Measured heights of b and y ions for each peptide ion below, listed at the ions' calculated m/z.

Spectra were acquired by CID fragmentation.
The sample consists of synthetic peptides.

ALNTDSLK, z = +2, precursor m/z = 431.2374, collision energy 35
147.113 [7] = y1 | 185.128 [26] = b2 |
260.197 [4] = y2 | 299.171 [4] = b3 |
339.177 [3] = y6^2+ | 347.229 [2] = y3 |
395.719 [5] = y7^2+ | 400.219 [3] = b4 |
462.256 [4] = y4 | 515.246 [1] = b5 |
563.304 [11] = y5 | 677.346 [100] = y6 |
715.362 [2] = b7

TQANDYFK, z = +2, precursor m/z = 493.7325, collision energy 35
230.114 [32] = b2 | 294.181 [3] = y2 |
301.151 [4] = b3 | 443.209 [5] = y7^2+ |
457.245 [6] = y3 | 530.221 [3] = b5 |
572.271 [2] = y4 | 686.314 [10] = y5 |
757.352 [100] = y6 | 840.352 [2] = b7

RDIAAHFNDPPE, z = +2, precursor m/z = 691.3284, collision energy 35
245.113 [14] = y2 | 272.135 [1] = b2 |
342.166 [63] = y3 | 406.214 [1] = b7^2+ |
428.185 [1] = y7^2+ | 456.257 [3] = b4 |
457.193 [1] = y4 | 463.236 [30] = b8^2+ |
463.704 [10] = y8^2+ | 520.749 [9] = b9^2+ |
527.294 [8] = b5 | 555.764 [1] = y10^2+ |
569.275 [3] = b10^2+ | 571.236 [1] = y5 |
613.278 [1] = y11^2+ | 617.802 [3] = b11^2+ |
664.353 [9] = b6 | 718.304 [2] = y6 |
811.421 [6] = b7 | 855.363 [4] = y7 |
925.464 [4] = b8 | 926.400 [4] = y8 |
1040.491 [100] = b9

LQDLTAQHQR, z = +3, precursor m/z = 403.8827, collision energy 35
242.150 [13] = b2 | 320.170 [1] = y5^2+ |
357.177 [2] = b3 | 370.694 [4] = y6^2+ |
427.236 [8] = y7^2+ | 440.236 [2] = y3 |
484.749 [100] = y8^2+ | 548.778 [11] = y9^2+ |
568.295 [1] = y4 | 639.332 [1] = y5

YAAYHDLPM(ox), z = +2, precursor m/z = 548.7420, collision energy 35
166.053 [3] = y1 | 235.108 [6] = b2 |
263.106 [55] = y2 | 306.145 [1] = b3 |
314.642 [1] = y5^2+ | 376.190 [5] = y3 |
417.693 [5] = b7^2+ | 431.692 [5] = y7^2+ |
466.219 [11] = b8^2+ | 467.210 [6] = y8^2+ |
469.208 [2] = b4 | 491.217 [11] = y4 |
606.267 [2] = b5 | 628.276 [2] = y5 |
721.294 [5] = b6 | 791.339 [4] = y6 |
834.378 [100] = b7 | 862.376 [15] = y7 |
931.431 [7] = b8 | 933.413 [1] = y8

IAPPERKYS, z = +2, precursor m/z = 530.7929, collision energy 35
390.206 [2] = y6^2+ | 438.732 [100] = y7^2+ |
474.251 [4] = y8^2+ | 478.272 [7] = b8^2+ |
779.405 [3] = y6 | 876.457 [5] = y7